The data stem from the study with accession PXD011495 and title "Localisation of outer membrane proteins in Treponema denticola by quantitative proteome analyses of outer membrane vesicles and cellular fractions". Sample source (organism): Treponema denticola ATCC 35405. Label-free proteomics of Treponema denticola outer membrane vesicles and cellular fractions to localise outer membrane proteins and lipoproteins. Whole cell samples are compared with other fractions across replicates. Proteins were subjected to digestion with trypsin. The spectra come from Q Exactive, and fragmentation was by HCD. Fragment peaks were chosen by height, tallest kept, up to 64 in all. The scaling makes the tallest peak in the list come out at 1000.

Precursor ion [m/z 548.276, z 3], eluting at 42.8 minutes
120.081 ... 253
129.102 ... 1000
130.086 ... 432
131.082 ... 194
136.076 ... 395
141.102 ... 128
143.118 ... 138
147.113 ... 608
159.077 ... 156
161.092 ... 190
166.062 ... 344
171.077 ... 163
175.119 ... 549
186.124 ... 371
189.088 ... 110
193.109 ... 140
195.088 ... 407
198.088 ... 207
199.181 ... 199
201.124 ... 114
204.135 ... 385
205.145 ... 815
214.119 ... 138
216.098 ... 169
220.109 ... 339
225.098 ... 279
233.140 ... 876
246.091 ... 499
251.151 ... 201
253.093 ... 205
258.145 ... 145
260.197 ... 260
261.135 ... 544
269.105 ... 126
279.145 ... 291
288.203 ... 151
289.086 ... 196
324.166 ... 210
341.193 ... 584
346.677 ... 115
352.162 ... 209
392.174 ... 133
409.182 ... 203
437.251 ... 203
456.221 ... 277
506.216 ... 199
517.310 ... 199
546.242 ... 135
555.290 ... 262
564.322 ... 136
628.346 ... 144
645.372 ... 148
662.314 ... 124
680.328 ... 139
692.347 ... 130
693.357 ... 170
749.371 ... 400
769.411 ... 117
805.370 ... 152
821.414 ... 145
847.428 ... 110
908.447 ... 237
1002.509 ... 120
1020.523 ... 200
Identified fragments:
* 147.113 = y1
* 204.135 = y2
* 341.193 = y3
* 456.221 = y4
* 555.290 = y5
* 692.347 = y6
* 346.677 = y6 2+
* 749.371 = y7
* 1020.523 = y10
* 279.145 = b2
* 129.102 = y1-H2O
* 130.086 = y1-NH3
* 186.124 = y2-H2O
* 324.166 = y3-NH3
* 1002.509 = y10-H2O
* 261.135 = b2-H2O
* 392.174 = b3-H2O
* 506.216 = b4-H2O
* 662.314 = b6-H2O
* 251.151 = a2
* 258.145 = int VGT
* 352.162 = int HVD
* 409.182 = int GHVD
Candidate: [+42.0106]-VHMNVGTIGHVDHGK (high, 90%)
Explained intensity: 42%
Protein: Elongation factor Tu (tuf, Q73PN3)
Taxon: Treponema denticola
Order not shown by the fragments: V1-H2, M3-V5, G6-I8